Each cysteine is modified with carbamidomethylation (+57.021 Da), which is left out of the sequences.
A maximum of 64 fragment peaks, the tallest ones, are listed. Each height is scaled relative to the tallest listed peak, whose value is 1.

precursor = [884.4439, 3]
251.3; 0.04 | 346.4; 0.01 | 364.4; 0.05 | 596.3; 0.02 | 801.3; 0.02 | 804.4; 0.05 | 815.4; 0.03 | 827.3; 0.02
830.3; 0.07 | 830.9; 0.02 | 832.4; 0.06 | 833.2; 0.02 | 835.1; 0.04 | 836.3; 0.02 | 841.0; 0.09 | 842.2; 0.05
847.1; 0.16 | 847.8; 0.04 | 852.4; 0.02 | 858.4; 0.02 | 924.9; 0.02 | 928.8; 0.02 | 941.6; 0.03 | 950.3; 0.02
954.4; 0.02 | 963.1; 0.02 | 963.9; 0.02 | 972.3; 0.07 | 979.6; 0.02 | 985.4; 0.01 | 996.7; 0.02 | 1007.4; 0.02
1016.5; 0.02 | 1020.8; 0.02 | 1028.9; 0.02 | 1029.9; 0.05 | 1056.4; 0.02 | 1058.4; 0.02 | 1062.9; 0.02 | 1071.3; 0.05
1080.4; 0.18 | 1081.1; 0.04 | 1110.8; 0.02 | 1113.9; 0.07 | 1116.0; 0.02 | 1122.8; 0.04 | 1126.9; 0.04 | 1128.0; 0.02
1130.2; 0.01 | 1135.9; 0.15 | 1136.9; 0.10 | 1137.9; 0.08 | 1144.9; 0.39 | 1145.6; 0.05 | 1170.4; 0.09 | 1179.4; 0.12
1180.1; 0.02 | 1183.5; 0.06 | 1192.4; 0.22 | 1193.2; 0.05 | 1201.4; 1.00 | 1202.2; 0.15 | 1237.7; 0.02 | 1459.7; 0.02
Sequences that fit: no peptide assigned
Measured neutral mass: 2650.310 Da

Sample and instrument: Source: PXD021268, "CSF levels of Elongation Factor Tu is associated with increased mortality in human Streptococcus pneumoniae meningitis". The sample derives from Homo sapiens. Digestion enzyme: trypsin. Peptides were fragmented with CID and the spectra were recorded on LTQ Orbitrap. Fragment masses are of low resolution, good to about 0.5 m/z.